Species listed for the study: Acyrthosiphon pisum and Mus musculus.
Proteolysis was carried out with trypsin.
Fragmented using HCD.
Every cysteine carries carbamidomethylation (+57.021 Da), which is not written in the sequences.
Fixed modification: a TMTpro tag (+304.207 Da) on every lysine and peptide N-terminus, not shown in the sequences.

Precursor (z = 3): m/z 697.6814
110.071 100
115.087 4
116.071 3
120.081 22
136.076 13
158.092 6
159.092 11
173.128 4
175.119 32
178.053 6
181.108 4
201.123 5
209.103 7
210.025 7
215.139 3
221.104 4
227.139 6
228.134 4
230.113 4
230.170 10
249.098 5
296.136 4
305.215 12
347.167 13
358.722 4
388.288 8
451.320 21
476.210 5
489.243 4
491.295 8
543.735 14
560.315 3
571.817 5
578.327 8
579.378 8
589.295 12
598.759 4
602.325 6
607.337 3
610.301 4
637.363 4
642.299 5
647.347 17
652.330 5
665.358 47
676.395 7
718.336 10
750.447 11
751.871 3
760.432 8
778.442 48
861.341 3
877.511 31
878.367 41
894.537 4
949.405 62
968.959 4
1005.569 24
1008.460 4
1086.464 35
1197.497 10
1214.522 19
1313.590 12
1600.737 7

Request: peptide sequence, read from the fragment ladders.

Neutral mass 2090.022 Da (precursor m/z 697.6814, 3+).

y ladder (C-terminus first), start = water + proton (19.018):
y1 175.119: +156.101 = R
y3 347.167: +172.048 = a gap (could be D + G, in either order)
y4 476.210: +129.043 = E
y5 589.295: +113.085 = L/I
y6 718.336: +129.041 = E
y7 878.367: +160.031 = C(+57.02)
y8 949.405: +71.038 = A
y9 1086.464: +137.059 = H
y10 1214.522: +128.058 = Q
y11 1313.590: +99.068 = V
y 1600.737: +287.147 = a gap (could be M + R, in either order)
Last y ion to whole peptide (MH+): 490.29 = W with the terminal +304.21

b ladder, read from the N-terminal end, beginning with a proton (1.007):
b1 491.295: +490.288 = W with the terminal +304.21
b2 578.327: +87.032 = S
b3 665.358: +87.031 = S
b4 778.442: +113.084 = L/I
b5 877.511: +99.069 = V
b6 1005.569: +128.058 = Q

What the steps support is WSSLVQHACELE<gap 172.048>R; they leave the rest open. I and L are not distinguished.

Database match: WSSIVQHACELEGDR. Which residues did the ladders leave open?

GD weighs 172.048, for the gap of 172.048.
Calculated mass 2090.018 Da; observed 2090.022 Da.

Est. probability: 0.99
Peak labels: immonium H = 110.071, y1-NH3 = 158.092, immonium W = 159.092, internal SI-CO = 173.128, y1 = 175.119, internal HA-CO = 181.108, internal SI = 201.123, internal HA = 209.103, internal VQ = 228.134, tag ion = 305.215, y3 = 347.167, y4 = 476.210, b1 = 491.295, y9++ = 543.735, b2-H2O = 560.315, b7++ = 571.817, b2 = 578.327, y5 = 589.295, y10-H2O++ = 598.759, b8++ = 607.337, a3 = 637.363, b3-H2O = 647.347, b3 = 665.358, y6 = 718.336, a4 = 750.447, b10++ = 751.871, b4-H2O = 760.432, b4 = 778.442, y7-NH3 = 861.341, b5 = 877.511, y7 = 878.367, y8 = 949.405, b6 = 1005.569, y9 = 1086.464, y10-NH3 = 1197.497, y10 = 1214.522, y11 = 1313.590, y14 = 1600.737